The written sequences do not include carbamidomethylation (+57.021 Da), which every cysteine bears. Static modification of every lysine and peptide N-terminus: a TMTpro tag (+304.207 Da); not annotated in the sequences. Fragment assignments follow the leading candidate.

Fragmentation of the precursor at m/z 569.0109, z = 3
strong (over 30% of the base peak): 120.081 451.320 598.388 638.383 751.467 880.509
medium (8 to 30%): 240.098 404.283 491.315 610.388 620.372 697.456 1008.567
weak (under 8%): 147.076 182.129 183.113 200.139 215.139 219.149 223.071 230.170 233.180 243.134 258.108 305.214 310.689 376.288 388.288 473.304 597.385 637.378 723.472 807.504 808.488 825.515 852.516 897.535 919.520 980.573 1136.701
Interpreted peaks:
immonium F	120.081
int LE-CO	215.139
int EQ-H2O	240.098
int LE	243.134
int EQ	258.108
whole tag	305.214
a1	376.288
b1	404.283
y1	451.320
b2-H2O	473.304
b2	491.315
y2	598.388
a3	610.388
b3-H2O	620.372
b3	638.383
y3	697.456
a4	723.472
b4	751.467
y4-H2O	807.504
y4-NH3	808.488
y4	825.515
a5	852.516
b5	880.509
a6	980.573
b6	1008.567
Rank 1: VSFLEQVFK, 99%
Calculated monoisotopic mass: 1704.0107 Da | Precursor mass error: +0.1 ppm | Cleavages seen: 8 of 8 | Protein: Uncharacterized protein LOC103050372 (LOC103050372, A0A9F2NQG5) | Position in protein: 408-416 | Observed mass: 1704.011 Da | Residues the ladder does not order: none

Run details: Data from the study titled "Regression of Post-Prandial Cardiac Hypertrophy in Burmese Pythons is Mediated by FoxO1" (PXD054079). Species: Python bivittatus. Sample conditions: material: heart ventricle tissue; mixed: pooled feeding timepoints (TMT multiplex). Digestion enzyme: trypsin. Instrument of acquisition: Q Exactive HF-X. Fragment peaks have been charge-reduced to 1+ wherever their charge could be determined.